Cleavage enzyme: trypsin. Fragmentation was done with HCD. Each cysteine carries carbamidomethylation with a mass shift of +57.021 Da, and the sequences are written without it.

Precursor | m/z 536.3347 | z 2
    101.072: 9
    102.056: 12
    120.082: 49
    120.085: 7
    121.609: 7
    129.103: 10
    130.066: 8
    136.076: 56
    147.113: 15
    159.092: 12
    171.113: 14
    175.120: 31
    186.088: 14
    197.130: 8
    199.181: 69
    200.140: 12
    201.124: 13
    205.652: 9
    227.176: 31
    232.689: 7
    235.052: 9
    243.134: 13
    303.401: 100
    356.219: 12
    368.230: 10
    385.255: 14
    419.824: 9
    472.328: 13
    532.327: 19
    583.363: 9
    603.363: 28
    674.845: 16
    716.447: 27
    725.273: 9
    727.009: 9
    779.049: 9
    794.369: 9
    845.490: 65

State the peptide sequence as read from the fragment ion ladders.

The precursor has m/z 536.3347 and charge 2+, which gives a neutral mass of 1070.655 Da.

y series read C-terminus first; origin at water plus a proton (19.018):
y1 175.120: +156.102 = R
y3 385.255: +210.135 = possibly L/I + P
y4 532.327: +147.072 = F
y5 603.363: +71.036 = A
y6 716.447: +113.084 = L/I
y7 845.490: +129.043 = E
How far from the last y ion to MH+? 226.17 = a mass that would fit L/I + L/I

b ions in order from the N-terminus, measured from a proton (1.007):
b2 227.176: +226.169 = a mass that would fit L/I + L/I
b3 356.219: +129.043 = E

The steps fix [gap 226.169]ELAF[gap 210.135]R, where a mass stands for residues that they leave open. Each L may be isoleucine.

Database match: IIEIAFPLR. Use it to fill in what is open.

- II: calculated 226.168, observed 226.169
- PL: calculated 210.137, observed 210.135
The whole peptide comes to 1070.649 Da, against 1070.655 measured.

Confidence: confident, 99%
Explained peaks:
Imm-E 102.056
Imm-F 120.082
y1 175.120
a2 199.181
b2 227.176
internal IE 243.134
b3 356.219
y3-NH3 368.230
y3 385.255
y4 532.327
y5 603.363
y6 716.447
y7 845.490